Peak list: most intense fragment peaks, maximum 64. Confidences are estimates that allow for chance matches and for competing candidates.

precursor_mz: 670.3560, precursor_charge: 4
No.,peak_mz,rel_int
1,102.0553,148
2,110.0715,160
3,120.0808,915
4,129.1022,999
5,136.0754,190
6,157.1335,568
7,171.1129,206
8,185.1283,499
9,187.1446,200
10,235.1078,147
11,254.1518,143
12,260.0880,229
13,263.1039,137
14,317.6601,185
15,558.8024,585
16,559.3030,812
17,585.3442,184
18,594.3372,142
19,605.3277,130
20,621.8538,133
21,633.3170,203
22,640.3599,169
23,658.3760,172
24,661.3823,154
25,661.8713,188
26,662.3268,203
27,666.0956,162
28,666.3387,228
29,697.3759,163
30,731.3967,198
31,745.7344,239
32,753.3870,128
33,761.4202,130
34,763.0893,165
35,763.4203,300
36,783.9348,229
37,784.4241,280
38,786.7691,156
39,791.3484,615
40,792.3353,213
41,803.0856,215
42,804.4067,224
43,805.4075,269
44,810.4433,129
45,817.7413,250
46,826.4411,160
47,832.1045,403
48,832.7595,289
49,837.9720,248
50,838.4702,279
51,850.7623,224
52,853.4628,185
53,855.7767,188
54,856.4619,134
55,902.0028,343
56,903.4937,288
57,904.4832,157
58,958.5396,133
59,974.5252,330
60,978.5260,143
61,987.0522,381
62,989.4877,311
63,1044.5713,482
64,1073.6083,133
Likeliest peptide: IASGDFDGLQTELRSTLLKAGEQTK
Confidence: good, 90%
PTMs: none | Formula: C115H192N32O41 | Theoretical neutral mass: 2677.3923 Da | Share of listed intensity explained: 43% | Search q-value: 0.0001 | From protein: Tetratricopeptide TPR_2 repeat protein (Amuc_0025, B2UL83) | Residues: 80-104 | Protein's organism: Akkermansia muciniphila | Order not fixed by the main ion series: G4-D5, T11-L18, A20-K25
Assignments: imm. E = 102.0553, imm. F = 120.0808, y1-H2O = 129.1022, a2 = 157.1335, b2 = 185.1283, b3-H2O = 254.1518, internal-SGD = 260.0880, y6 = 633.3170, y18 3+ = 658.3760, precursor-NH3 4+ = 666.0956, y20 3+ = 745.7344, y7 = 761.4202, y22 3+ = 803.0856, y23 3+ = 832.1045, y15 2+ = 837.9720, y15 2+ iso1 = 838.4702, y24 3+ = 855.7767, y16 2+ = 902.0028, y17 2+ = 958.5396, y18-NH3 2+ = 978.5260, y18 2+ = 987.0522, y19 2+ = 1044.5713

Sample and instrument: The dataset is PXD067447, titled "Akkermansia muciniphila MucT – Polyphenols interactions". The sample was taken from Akkermansia muciniphila ATCC BAA-835. Recorded for this sample: strain: MucT (ATCC BAA-835); material: cells; medium: basal medium; treatment: vehicle control; time: 12 h. Enzyme: trypsin. Measured on Orbitrap Exploris 480 (HCD).